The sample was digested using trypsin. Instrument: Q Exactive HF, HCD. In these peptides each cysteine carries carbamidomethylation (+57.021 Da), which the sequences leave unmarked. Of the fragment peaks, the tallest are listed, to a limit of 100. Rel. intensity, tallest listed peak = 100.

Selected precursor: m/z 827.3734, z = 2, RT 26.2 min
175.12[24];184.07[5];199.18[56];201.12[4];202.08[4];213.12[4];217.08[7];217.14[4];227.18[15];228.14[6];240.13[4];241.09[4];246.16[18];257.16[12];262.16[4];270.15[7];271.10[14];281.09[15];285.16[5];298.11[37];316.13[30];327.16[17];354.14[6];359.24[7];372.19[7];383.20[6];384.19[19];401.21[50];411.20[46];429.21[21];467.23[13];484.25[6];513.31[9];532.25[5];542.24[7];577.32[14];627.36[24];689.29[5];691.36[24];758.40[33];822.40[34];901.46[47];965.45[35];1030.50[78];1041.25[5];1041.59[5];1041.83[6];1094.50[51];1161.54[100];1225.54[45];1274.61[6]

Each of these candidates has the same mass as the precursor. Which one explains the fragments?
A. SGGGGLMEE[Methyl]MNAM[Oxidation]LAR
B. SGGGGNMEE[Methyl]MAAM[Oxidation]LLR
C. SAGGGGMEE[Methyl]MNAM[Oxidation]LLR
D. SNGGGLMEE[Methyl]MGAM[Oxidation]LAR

Best fit: A
b and y ions with a match: 13 for A, 3 for B, 1 for C and 6 for D.

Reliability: 0.90
Annotated peaks:
* 175.12 = y1
* 184.07 = b3-H2O
* 202.08 = b3
* 228.14 = internal-GGL
* 241.09 = b4-H2O
* 246.16 = y2
* 285.16 = internal-GGGL
* 298.11 = b5-H2O
* 316.13 = b5
* 359.24 = y3
* 401.21 = a6
* 411.20 = b6-H2O
* 429.21 = b6
* 513.31 = y5-CH4SO
* 542.24 = b7-H2O
* 577.32 = y5
* 627.36 = y6-CH4SO
* 689.29 = b8
* 691.36 = y6
* 822.40 = y7
* 901.46 = y8-CH4SO
* 965.45 = y8
* 1030.50 = y9-CH4SO
* 1094.50 = y9
* 1161.54 = y10-CH4SO
* 1225.54 = y10